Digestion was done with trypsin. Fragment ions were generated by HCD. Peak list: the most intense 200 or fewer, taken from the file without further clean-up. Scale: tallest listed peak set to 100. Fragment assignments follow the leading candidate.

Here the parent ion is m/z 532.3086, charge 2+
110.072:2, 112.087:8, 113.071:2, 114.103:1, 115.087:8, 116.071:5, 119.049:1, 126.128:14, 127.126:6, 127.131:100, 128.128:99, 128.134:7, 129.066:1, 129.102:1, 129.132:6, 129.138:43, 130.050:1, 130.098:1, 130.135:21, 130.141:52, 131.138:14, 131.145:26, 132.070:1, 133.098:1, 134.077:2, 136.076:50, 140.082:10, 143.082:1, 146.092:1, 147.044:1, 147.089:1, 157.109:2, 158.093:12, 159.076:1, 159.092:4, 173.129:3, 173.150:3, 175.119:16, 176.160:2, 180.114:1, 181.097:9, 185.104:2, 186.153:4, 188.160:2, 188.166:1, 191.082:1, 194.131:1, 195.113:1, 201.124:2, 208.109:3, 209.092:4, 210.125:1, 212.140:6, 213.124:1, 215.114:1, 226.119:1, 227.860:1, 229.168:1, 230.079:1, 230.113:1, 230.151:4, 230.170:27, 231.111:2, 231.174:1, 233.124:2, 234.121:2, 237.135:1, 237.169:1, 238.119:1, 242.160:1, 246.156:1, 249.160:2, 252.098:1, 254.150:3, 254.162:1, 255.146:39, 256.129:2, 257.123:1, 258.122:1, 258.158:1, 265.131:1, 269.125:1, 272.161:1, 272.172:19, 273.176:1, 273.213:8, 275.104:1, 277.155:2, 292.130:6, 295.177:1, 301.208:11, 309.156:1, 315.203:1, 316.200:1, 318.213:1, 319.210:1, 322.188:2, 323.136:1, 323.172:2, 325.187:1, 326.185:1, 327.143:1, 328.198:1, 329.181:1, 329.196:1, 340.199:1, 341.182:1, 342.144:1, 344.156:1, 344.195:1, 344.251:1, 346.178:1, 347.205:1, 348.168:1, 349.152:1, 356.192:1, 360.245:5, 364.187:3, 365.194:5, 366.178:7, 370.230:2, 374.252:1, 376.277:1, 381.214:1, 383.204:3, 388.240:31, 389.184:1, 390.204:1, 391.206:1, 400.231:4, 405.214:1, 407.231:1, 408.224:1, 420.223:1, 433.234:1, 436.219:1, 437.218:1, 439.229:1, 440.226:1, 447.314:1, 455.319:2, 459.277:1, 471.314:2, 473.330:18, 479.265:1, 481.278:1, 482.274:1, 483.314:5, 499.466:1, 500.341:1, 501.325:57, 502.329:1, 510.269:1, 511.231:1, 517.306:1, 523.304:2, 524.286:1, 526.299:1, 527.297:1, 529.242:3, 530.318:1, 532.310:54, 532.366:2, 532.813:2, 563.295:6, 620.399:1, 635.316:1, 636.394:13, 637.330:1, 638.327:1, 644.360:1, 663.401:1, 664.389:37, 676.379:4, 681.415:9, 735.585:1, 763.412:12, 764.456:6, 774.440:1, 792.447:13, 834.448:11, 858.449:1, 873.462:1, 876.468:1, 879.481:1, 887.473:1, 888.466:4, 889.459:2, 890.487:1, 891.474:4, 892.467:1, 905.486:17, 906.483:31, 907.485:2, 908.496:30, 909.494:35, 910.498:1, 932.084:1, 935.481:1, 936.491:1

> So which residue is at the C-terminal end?
R (arginine).

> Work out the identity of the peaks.
175.12 = y1 | 272.17 = y2 | 400.23 = y3 | 563.30 = y4 | 676.38 = y5 | 763.41 = y6 | 301.21 = b1 | 388.24 = b2 | 501.33 = b3 | 664.39 = b4 | 792.45 = b5 | 157.11 = y1-H2O | 158.09 = y1-NH3 | 254.16 = y2-H2O | 255.15 = y2-NH3 | 383.20 = y3-NH3 | 370.23 = b2-H2O | 483.31 = b3-H2O | 774.44 = b5-H2O | 273.21 = a1 | 360.25 = a2 | 473.33 = a3 | 636.39 = a4 | 764.46 = a5 | 523.30 = precursor-H2O++ | 532.31 = precursor++ | 173.13 = internal SL-CO | 201.12 = internal SL | 226.12 = internal QP | 249.16 = internal LY-CO | 277.16 = internal LY | 292.13 = internal YQ | 346.18 = internal SLY-H2O | 364.19 = internal SLY | 389.18 = internal YQP | 405.21 = internal LYQ | 112.09 = immonium R-NH3 | 136.08 = immonium Y | 230.17 = intact tag | 126.13 = reporter ion | 127.13 = reporter ion | 127.13 = reporter ion | 128.13 = reporter ion | 128.13 = reporter ion | 129.13 = reporter ion | 129.14 = reporter ion | 130.14 = reporter ion | 130.14 = reporter ion | 131.14 = reporter ion | 131.15 = reporter ion | 231.17 = intact tag isotope | 273.18 = y2 isotope | 502.33 = b3 isotope | 532.81 = precursor++ isotope

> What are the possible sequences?
(tmt)-ASLYQPR (firm, 99%)

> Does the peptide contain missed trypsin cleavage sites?
The peptide contains none.

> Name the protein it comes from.
Glucosidase 2 subunit beta (GCS2beta, Q9VJD1), residues 40 to 46.

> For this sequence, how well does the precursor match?
The error is +0.2 ppm, given a calculated m/z of 532.3085.

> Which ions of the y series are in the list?
y1, y2, y3, y4, y5 and y6.